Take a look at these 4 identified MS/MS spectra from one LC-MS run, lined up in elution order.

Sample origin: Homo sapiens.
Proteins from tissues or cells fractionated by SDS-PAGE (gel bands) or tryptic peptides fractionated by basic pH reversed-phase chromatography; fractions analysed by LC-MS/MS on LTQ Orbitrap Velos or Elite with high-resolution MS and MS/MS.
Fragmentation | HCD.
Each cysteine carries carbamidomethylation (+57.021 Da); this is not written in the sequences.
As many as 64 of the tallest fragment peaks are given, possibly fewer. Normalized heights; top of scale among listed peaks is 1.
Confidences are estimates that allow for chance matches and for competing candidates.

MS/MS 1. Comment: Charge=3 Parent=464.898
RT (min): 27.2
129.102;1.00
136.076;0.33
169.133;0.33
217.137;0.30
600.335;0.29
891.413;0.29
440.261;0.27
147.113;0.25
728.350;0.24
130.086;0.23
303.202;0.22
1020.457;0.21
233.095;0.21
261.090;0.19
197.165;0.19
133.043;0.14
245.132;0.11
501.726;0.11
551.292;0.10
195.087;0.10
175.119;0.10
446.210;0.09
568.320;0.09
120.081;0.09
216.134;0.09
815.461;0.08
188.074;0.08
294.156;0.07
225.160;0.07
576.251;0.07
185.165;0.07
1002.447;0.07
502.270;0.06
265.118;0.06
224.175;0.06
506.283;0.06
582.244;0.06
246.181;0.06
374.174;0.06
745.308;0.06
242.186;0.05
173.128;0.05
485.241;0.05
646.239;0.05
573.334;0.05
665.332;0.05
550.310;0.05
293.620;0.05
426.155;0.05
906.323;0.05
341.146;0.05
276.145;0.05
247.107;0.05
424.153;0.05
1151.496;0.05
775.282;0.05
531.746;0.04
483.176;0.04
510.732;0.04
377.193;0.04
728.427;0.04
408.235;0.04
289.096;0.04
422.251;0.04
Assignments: y1 +K 147.113; y2 +V 246.181; y3 +G 303.202; y4 +H 440.261; y5 +Q 568.320; y6 +C 728.350; y7 +Y 891.413; y7 2+ 446.210; y8 +E 1020.457; y8 2+ 510.732; y9 +M 1151.496; y9 2+ 576.251; b2 +KL 242.186; b4 +ME 502.270; b5 +Y 665.332; y1-H2O 129.102; y1-NH3 130.086; y4-H2O 422.251; y5-NH3 551.292; y8-H2O 1002.447; y8-H2O 2+ 501.726; b2-H2O 224.175; b2-NH3 225.160; b4-NH3 485.241; int(HG) 195.087; int(LM-CO) 217.137; int(ME-CO) 233.095; int(LM) 245.132; int(ME) 261.090; int(CQ) 289.096; int(HGV) 294.156; int(LME) 374.174; int(MEY) 424.153; int(CQH) 426.155; int(CQHG) 483.176; imm(C(cam)) 133.043; imm(Y) 136.076
Top hit: KLMEYCQHGVK [99%]
Monoisotopic mass: 1391.6690 Da
Backbone bonds with an ion: 9 of 10
Residues whose order the peaks leave open: K1-L2

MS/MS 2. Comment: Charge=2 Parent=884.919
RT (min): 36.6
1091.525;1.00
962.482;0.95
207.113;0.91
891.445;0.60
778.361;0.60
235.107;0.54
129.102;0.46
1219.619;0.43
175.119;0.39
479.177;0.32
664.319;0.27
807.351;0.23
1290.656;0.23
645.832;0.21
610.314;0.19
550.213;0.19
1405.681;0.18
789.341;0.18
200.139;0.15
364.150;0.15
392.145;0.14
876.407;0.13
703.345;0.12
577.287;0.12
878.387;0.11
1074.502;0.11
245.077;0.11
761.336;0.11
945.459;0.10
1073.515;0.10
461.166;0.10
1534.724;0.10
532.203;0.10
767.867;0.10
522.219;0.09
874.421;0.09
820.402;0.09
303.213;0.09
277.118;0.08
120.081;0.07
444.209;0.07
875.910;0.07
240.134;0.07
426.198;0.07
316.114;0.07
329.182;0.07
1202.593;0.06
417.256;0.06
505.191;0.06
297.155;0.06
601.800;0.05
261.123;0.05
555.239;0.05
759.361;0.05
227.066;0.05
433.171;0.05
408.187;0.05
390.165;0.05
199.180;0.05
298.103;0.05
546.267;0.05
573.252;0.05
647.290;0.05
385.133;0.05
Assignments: y1 +R 175.119; y2 +K 303.213; y3 +N 417.256; y4 +C 577.287; y5 +S 664.319; y6 +N 778.361; y7 +L 891.445; y8 +A 962.482; y9 +E 1091.525; y9 2+ 546.267; y10 +K 1219.619; y10 2+ 610.314; y11 +A 1290.656; y11 2+ 645.832; y12 +D 1405.681; y12 2+ 703.345; y13 +E 1534.724; y13 2+ 767.867; b2 +SF 235.107; b3 +E 364.150; b4 +D 479.177; b5 +A 550.213; b7 +KE 807.351; b8 +A 878.387; y5-NH3 647.290; y6-NH3 761.336; y7-NH3 874.421; y8-NH3 945.459; y9-H2O 1073.515; y9-NH3 1074.502; y10-NH3 1202.593; y10-NH3 2+ 601.800; b4-H2O 461.166; b5-H2O 532.203; b7-H2O 789.341; a2 207.113; a5 522.219; precursor-H2O 2+ 875.910; precursor-NH3 2+ 876.407; int(AK) 200.139; int(ED-H2O) 227.066; int(ED) 245.077; int(FE) 277.118; int(EDA-H2O) 298.103; int(EDA) 316.114; int(AKE) 329.182; int(FED) 392.145; int(EDAK) 444.209; imm(F) 120.081
Top hit: SFEDAKEALNSCNKR [99%]
Monoisotopic mass: 1767.8210 Da
Backbone bonds with an ion: 13 of 14
Residues whose order the peaks leave open: S1-F2

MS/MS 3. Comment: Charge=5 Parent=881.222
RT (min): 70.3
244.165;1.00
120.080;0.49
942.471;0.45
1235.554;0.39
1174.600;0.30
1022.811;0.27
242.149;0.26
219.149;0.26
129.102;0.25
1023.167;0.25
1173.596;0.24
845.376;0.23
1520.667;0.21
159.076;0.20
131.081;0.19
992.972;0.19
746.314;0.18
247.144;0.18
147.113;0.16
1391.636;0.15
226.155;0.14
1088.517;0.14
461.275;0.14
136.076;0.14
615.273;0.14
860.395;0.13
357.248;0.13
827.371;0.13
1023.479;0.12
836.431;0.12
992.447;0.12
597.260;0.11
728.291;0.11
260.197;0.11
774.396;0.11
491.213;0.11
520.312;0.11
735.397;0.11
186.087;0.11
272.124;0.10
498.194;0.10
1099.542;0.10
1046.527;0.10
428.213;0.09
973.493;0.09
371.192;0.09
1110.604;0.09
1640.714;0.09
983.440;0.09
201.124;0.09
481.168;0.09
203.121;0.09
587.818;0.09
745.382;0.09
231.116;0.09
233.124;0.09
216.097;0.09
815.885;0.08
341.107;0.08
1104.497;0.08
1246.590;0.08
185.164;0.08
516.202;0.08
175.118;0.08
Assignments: y1 +K 147.113; y2 +P 244.165; y3 +L 357.248; y4 +Y 520.312; y12 2+ 735.397; y14 2+ +SD 836.431; y16 2+ +PD 942.471; b2 +SA 159.076; b3 +G 216.097; b6 +QGD 516.202; b7 +V 615.273; b8 +M 746.314; b9 +V 845.376; b10 +F 992.447; y1-H2O 129.102; y2-H2O 226.155; b6-H2O 498.194; b7-H2O 597.260; b9-H2O 827.371; a2 131.081; int(GQ) 186.087; int(VT) 201.124; int(VM-CO) 203.121; int(VF-CO) 219.149; int(VM) 231.116; int(VF) 247.144; int(GDV) 272.124; int(EAQV) 428.213; int(FVED) 491.213; imm(F) 120.080; imm(Y) 136.076
Top hit: SAGQGDVMVFVEDPEGNKEEAQVTPDSDKNKTYSVEYLPK picked at isotope +1 [85%]; or something else [15%]
Monoisotopic mass: 4400.0642 Da
Backbone bonds with an ion: 14 of 39
Residues whose order the peaks leave open: S1-A2, Q4-D6, V11-T24, P25-D26, S27-D28, K29-E36

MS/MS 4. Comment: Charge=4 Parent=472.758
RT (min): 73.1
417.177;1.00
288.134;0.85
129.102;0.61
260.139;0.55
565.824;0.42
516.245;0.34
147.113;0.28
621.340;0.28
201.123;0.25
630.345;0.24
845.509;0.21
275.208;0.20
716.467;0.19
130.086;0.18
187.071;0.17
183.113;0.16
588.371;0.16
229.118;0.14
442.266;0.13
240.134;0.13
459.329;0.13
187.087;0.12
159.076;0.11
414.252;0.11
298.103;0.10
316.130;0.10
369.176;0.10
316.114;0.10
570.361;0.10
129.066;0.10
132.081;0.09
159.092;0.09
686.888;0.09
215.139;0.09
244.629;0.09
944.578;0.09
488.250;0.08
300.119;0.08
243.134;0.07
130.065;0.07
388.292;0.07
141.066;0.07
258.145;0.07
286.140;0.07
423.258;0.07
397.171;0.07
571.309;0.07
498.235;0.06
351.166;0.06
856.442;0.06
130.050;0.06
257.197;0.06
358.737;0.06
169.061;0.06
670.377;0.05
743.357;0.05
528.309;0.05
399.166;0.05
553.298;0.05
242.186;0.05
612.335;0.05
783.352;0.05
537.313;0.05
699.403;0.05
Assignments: y1 +K 147.113; y2 +K 275.208; y3 +L 388.292; y4 +A 459.329; y5 +E 588.371; y6 +K 716.467; y6 2+ 358.737; y7 +E 845.509; y7 2+ 423.258; y8 +V 944.578; y9 2+ +E 537.313; y10 2+ +G 565.824; y11 2+ +E 630.345; y12 2+ +L 686.888; b2 +TW 288.134; b3 +E 417.177; b4 +V 516.245; y1-H2O 129.102; y1-NH3 130.086; y2-H2O 257.197; y5-H2O 570.361; y7-H2O 2+ 414.252; y9-H2O 2+ 528.309; y11-H2O 2+ 621.340; b3-H2O 399.166; b4-H2O 498.235; a2 260.139; a4 488.250; int(EG-CO) 159.076; int(EG-H2O) 169.061; int(EG) 187.071; int(EV-CO) 201.123; int(LE-CO) 215.139; int(EV) 229.118; int(EK-H2O) 240.134; int(LK) 242.186; int(LE) 243.134; int(EK) 258.145; int(GEV) 286.140; int(EGE-H2O) 298.103; int(EGE) 316.114; int(WE) 316.130; int(KEAL) 442.266; imm(W) 159.092
Top hit: TWEVLEGEVEKEALKK [99%]
Monoisotopic mass: 1886.9989 Da
Backbone bonds with an ion: 14 of 15
Residues whose order the peaks leave open: T1-W2